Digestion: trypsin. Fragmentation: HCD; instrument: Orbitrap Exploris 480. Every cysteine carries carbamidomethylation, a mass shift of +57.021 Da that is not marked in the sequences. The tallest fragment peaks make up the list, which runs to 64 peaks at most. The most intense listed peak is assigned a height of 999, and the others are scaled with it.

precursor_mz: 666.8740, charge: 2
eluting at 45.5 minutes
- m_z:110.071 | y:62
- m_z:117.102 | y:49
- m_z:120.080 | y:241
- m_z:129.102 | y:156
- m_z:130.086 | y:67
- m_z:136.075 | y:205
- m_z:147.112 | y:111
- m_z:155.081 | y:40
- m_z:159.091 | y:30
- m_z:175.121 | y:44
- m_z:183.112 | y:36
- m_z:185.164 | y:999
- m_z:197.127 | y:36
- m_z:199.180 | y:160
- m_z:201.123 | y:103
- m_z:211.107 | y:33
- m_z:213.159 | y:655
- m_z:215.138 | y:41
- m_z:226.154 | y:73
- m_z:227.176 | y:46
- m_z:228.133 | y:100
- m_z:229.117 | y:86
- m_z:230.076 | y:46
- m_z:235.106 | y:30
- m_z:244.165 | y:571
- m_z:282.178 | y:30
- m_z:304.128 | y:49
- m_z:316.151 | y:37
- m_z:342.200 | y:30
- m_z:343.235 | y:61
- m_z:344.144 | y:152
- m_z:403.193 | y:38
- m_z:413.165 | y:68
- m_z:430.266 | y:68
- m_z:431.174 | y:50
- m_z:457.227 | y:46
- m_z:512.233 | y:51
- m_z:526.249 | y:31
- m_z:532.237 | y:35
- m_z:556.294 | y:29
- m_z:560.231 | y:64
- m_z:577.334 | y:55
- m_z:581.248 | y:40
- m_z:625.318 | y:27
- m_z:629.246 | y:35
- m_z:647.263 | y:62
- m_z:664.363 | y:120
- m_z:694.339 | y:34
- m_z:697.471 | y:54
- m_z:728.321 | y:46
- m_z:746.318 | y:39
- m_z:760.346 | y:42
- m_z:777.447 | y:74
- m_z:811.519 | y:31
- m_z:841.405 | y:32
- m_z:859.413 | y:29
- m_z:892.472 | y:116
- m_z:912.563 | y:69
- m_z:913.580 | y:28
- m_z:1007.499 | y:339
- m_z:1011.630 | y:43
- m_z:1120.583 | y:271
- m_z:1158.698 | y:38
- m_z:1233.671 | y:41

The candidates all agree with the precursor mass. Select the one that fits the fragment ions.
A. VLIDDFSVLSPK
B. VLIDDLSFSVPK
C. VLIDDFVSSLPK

B = VLIDDLSFSVPK. Matches among the b and y ions: 9 for A, 13 for B and 9 for C.

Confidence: very strong
Annotation: F immonium = 120.080, y1-H2O = 129.102, y1-NH3 = 130.086, y1 = 147.112, int. LS-H2O = 183.112, a2 = 185.164, int. VP = 197.127, int. LI-CO = 199.180, int. LS = 201.123, b2 = 213.159, y2-H2O = 226.154, int. LI = 227.176, int. ID = 229.117, int. SF = 235.106, y2 = 244.165, int. DLS = 316.151, int. LID = 342.200, y3 = 343.235, int. IDD = 344.144, y4 = 430.266, int. DDLS = 431.174, int. LIDD = 457.227, b5 = 556.294, y5 = 577.334, y6 = 664.363, y7 = 777.447, y8 = 892.472, y9 = 1007.499, y10 = 1120.583, y11 = 1233.671